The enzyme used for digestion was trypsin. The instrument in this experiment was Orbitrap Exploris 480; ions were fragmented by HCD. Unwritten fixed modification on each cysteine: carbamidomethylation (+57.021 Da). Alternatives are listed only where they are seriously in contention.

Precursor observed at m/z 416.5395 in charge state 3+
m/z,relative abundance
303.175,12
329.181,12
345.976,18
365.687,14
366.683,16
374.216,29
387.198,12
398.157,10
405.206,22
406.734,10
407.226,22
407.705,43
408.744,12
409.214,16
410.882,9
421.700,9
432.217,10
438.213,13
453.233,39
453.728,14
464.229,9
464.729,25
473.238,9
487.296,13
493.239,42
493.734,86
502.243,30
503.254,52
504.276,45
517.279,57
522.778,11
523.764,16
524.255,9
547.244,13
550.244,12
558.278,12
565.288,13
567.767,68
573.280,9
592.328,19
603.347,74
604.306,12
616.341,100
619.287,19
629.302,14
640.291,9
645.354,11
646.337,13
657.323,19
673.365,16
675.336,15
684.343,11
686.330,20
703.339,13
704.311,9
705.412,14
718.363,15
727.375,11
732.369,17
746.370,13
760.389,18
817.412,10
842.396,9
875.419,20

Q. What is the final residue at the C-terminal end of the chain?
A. Arginine (R)

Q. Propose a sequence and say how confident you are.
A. IMQDDKENVR [0.98]

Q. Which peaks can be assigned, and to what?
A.
  517.279 y4
  760.389 y6
  875.419 y7
  438.213 y7++
  502.243 y8++
  567.767 y9++
  493.239 y8-H2O++
  493.734 y8-NH3++

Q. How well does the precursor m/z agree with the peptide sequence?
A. Compared with the calculated m/z (416.5398), the error amounts to -0.7 ppm.

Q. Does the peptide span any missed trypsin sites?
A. 1 (after K6).

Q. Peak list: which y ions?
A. y4, y6, y7, y8 and y9.